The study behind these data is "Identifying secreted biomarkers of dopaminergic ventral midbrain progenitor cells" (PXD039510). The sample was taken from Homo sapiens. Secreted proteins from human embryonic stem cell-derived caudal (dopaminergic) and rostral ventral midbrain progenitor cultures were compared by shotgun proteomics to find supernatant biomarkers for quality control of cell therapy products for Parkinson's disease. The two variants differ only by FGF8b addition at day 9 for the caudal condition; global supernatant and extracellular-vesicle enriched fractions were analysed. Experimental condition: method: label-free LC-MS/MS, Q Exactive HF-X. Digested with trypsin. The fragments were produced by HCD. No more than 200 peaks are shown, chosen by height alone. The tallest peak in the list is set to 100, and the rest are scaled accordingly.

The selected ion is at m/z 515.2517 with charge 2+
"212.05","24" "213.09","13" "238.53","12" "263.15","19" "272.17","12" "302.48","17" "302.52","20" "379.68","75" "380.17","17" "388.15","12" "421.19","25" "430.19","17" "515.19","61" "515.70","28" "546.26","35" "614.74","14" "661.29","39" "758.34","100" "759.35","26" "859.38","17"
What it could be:
1. VATPDEQNR, probability 0.99
Cleavages seen: 4 of 8 | Source protein: Attractin (ATRN, O75882) | Position in protein: 1183-1191 | Organism: Homo sapiens | Neutral mass: 1028.489 Da | Order not shown by the fragments: V1-A2, E6-R9
Annotation:
ion	m/z
internal PD	213.09
b3+	272.17
y6++	379.68
y6++ iso1	380.17
y7-H2O++	421.19
y7++	430.19
y4+	546.26
y5+	661.29
y6+	758.34
y6+ iso1	759.35
y7+	859.38